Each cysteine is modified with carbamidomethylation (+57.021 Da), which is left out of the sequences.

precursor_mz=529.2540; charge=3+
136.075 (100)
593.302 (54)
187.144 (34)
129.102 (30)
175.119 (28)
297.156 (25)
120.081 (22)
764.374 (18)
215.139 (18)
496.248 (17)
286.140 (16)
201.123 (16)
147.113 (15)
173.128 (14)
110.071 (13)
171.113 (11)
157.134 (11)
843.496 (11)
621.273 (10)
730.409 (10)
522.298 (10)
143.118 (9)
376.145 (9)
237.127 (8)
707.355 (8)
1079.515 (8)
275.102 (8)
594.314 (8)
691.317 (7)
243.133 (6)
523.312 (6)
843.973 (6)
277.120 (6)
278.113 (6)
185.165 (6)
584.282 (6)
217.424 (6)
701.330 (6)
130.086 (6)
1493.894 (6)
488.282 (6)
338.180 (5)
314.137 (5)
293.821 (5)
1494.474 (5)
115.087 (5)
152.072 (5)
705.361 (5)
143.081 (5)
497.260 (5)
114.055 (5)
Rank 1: [Acetyl]-SYTLDSLGNPSAYR 0.99
Modifications: acetylation on the N-terminus
Molecular formula: C69H104N18O25
Calculated monoisotopic mass: 1584.7420 Da
Precursor mass error: -1.2 ppm
Explained intensity: 57%
Measured neutral mass: 1584.740 Da
Residues whose order the peaks leave open: S1-L4, D5-L7, S11-A12
Matched peaks:
175.119 y1
338.180 y2
496.248 y4
593.302 y5
297.156 y5 2+
707.355 y6
764.374 y7
1079.515 y10
275.102 b2-H2O
376.145 b3-H2O
143.118 int. LG-CO
171.113 int. LG
173.128 int. SL-CO
187.144 int. TL-CO
201.123 int. SL
215.139 int. TL
136.075 imm Y

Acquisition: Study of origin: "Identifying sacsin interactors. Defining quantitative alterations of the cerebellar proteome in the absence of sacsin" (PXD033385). Species listed for the study: Homo sapiens and Mus musculus. Recorded for this sample: strain: C57BL/6; material: cerebellum; genotype: Sacs knockout; extract: whole tissue lysate (8 M urea); method: Orbitrap Exploris 480. Proteins were subjected to digestion with trypsin. Acquired with HCD fragmentation.